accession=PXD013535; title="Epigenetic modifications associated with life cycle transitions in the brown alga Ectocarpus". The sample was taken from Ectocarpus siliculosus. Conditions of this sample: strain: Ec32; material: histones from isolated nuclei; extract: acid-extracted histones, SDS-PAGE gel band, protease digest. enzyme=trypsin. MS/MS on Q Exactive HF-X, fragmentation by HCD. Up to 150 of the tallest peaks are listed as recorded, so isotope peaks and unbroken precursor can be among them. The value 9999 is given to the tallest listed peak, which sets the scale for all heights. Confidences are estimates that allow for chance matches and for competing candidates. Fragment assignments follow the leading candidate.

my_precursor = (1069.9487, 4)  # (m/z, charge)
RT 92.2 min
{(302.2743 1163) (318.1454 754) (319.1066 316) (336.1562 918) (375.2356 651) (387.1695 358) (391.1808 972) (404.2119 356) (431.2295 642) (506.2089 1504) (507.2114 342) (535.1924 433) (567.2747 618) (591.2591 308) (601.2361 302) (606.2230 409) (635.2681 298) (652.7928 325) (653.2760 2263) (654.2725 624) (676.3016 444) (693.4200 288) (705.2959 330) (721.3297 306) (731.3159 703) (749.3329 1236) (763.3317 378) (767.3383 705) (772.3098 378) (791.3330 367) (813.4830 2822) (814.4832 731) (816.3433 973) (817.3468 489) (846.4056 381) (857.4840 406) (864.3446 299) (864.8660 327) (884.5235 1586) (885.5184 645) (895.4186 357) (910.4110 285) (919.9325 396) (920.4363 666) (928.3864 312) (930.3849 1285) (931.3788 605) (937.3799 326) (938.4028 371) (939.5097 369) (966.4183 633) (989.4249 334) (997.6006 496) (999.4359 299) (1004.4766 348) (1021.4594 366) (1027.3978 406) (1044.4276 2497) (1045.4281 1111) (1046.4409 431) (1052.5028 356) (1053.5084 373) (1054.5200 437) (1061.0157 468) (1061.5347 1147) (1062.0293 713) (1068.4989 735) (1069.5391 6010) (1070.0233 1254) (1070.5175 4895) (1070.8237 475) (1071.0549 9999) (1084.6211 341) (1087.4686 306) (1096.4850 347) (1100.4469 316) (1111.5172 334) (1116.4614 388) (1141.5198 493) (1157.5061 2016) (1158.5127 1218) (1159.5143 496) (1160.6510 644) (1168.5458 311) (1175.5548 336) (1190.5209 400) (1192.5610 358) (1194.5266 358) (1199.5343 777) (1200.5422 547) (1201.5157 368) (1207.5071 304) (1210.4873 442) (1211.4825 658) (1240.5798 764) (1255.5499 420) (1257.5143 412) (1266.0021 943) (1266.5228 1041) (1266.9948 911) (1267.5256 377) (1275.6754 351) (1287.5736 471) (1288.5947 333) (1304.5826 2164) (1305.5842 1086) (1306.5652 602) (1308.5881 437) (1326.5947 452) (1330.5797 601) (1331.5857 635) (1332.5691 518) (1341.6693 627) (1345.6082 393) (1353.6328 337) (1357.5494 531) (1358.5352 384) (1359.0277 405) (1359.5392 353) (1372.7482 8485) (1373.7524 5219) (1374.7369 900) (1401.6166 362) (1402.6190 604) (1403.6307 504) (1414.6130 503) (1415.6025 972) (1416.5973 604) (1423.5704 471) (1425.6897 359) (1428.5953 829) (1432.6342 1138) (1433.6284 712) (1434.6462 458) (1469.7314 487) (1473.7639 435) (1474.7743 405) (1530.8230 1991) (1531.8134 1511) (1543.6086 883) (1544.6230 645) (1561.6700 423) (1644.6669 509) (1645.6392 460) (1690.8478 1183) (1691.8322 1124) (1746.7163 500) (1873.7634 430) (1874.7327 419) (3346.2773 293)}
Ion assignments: 391.1808 y3; 506.2089 y4; 653.2760 y5; 816.3433 y6; 930.3849 y7; 1044.4276 y8; 1157.5061 y9; 1304.5826 y10; 652.7928 y10²⁺; 1432.6342 y11; 1266.5228 y23²⁺; 535.1924 b6; 606.2230 b7; 966.4183 b10; 1210.4873 b12; 1357.5494 b13; 1428.5953 b14; 1543.6086 b15; 772.3098 b15²⁺; 1644.6669 b16; 1873.7634 b18; 937.3799 b18²⁺; 1266.0021 b27²⁺; 635.2681 y5-H2O; 1027.3978 y8-NH3; 1287.5736 y10-NH3; 1414.6130 y11-H2O; 1415.6025 y11-NH3; 864.3446 b17-H2O²⁺; 928.3864 b18-H2O²⁺; 1257.5143 b27-NH3²⁺; 507.2114 y4 iso1; 817.3468 y6 iso1; 1045.4281 y8 iso1; 1158.5127 y9 iso1; 1159.5143 y9 iso2; 1211.4825 b12 iso1; 1305.5842 y10 iso1; 1416.5973 y11-NH3 iso1; 1433.6284 y11 iso1; 1544.6230 b15 iso1
First choice: GGM[Oxidation]DSAAFGREDFADTTQGGEGGGGADWQQFLNNYFDDKE
Reliability: 99%
PTMs: oxidation on M3
Formula: C182H254N50O69S
Calculated monoisotopic mass: 4275.7624 Da
Error: +0.8 ppm
Species: Ectocarpus siliculosus
Precursor neutral mass: 4275.766 Da